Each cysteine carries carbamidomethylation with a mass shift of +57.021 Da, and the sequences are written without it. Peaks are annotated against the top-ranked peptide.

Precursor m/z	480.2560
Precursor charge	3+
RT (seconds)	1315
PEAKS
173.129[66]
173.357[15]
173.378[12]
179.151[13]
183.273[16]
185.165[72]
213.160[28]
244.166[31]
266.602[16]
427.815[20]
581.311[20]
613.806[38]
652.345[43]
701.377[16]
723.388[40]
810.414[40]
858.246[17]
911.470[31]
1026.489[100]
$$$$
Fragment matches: 244.166 [y2 +PK] | 581.311 [y5 +EAH] | 652.345 [y6 +A] | 723.388 [y7 +A] | 810.414 [y8 +S] | 911.470 [y9 +T] | 1026.489 [y10 +D] | 613.806 [y12^2 +SI] | 213.160 [b2 +IV] | 185.165 [a2]
First choice: IVSIDTSAAEAHPK
How sure: high
Modifications: none | Calculated monoisotopic mass: 1437.7464 Da | Share of listed intensity explained: 70% | Source protein: Carbon monoxide dehydrogenase large chain (cutL2, A0A0D8FV27) | Protein's organism: Ferrimicrobium acidiphilum

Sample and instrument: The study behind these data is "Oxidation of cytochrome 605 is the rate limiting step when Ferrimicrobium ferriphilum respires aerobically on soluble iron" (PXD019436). This one is from Ferrimicrobium acidiphilum DSM 19497. The sample: strain: DSM 19497; material: cells. The sample was digested using trypsin. Instrument: Orbitrap Fusion; fragmentation: HCD.